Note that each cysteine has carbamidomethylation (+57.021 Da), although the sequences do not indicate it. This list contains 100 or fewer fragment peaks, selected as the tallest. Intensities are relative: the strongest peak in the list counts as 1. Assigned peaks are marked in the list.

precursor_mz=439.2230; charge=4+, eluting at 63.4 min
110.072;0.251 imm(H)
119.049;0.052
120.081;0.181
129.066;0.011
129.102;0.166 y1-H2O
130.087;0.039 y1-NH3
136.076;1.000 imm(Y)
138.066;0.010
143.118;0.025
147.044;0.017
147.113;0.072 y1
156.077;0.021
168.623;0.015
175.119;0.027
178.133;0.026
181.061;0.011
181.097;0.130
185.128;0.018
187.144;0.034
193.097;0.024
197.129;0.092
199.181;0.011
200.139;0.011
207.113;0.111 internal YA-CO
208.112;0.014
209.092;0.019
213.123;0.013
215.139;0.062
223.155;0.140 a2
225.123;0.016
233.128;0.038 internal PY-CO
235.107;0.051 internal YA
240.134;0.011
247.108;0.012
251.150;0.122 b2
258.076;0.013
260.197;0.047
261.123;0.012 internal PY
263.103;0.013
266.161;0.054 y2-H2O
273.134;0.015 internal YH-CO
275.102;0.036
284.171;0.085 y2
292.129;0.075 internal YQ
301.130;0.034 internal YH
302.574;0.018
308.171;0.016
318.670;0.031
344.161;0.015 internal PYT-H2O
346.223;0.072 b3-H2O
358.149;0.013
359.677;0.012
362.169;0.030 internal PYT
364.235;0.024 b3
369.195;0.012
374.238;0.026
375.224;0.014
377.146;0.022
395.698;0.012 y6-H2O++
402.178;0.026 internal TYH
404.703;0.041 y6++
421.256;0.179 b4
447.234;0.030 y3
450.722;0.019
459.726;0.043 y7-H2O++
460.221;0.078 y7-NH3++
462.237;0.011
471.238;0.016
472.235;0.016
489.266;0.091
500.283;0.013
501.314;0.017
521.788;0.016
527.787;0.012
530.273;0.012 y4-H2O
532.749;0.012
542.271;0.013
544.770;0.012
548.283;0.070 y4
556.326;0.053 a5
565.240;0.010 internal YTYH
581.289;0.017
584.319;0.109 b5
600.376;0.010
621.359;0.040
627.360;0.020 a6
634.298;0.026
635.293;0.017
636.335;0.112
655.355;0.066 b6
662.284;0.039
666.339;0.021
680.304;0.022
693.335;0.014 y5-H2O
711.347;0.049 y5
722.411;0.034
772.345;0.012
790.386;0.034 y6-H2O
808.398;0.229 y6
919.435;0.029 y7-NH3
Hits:
1. HLLGYAYQPYTYHK, 99%
Molecular formula: C85H116N20O21 | Error: +0.3 ppm | Matched intensity: 67%

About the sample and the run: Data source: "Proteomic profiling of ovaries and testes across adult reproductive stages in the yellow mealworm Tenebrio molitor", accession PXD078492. In terms of species, the sample is from Tenebrio molitor. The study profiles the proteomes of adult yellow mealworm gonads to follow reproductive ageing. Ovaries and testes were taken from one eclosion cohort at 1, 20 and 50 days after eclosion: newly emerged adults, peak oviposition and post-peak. Recorded for this sample: material: ovary; time: 1 days post-eclosion. The proteins had been digested by trypsin. Instrument used: Q Exactive HF. Fragmentation used: HCD.